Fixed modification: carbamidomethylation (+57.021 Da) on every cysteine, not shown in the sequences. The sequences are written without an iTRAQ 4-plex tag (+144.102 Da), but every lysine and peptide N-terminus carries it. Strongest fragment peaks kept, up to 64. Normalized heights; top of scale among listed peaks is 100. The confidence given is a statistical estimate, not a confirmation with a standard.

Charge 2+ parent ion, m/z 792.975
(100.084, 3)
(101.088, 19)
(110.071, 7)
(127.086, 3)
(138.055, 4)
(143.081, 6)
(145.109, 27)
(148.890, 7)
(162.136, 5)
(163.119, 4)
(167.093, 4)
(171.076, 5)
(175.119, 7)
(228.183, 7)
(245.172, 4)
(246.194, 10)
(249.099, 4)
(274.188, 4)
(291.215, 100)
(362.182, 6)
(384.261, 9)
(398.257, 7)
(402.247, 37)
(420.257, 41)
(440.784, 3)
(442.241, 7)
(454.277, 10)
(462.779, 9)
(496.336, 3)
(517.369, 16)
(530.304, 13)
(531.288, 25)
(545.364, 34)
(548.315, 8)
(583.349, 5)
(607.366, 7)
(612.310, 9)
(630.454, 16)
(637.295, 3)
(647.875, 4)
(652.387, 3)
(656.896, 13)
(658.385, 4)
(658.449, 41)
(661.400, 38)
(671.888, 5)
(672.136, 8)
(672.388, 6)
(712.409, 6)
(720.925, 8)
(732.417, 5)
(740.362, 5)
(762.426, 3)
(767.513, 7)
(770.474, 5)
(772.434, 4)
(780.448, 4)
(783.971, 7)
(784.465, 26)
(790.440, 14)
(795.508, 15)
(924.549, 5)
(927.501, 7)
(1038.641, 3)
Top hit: QKLHELQEK
Confidence: firm, 99%
Formula: C62[13C]9H121N18[15N]3O19; Explained intensity: 72%; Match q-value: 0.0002; Taxon: Homo sapiens; Neutral mass: 1583.935 Da; Stretches of unproven order: none
Ions assigned: 291.22 -> y1, 658.45 -> b3, 420.26 -> y2, 661.40 -> y4, 402.25 -> y2-H2O, 545.36 -> b2, 145.11 -> cleaved tag, 784.47 -> p-NH3++, 531.29 -> y3-NH3, 630.45 -> a3, 517.37 -> a2, 795.51 -> b4, 790.44 -> y5, 530.30 -> y3-H2O, 656.90 -> y8++, 462.78 -> b5++, 548.32 -> y3, 110.07 -> imm. H, 783.97 -> p-H2O++, 767.51 -> a4, 927.50 -> y6, 398.26 -> b4++, 924.55 -> b5, 583.35 -> b7++, 647.88 -> b8++, 245.17 -> a1, 772.43 -> y5-H2O, 274.19 -> y1-NH3, 652.39 -> int. KLHE

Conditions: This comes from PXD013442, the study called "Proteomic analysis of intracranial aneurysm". Sample from Homo sapiens. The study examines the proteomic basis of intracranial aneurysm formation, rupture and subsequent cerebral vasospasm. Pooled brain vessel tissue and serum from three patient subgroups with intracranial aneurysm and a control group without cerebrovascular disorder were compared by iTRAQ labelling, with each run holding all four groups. The sample: material: brain vessel tissue; groups in itraq mix: control and three intracranial aneurysm subgroups (pooled). The protease here was trypsin. Setup: LTQ Orbitrap, HCD.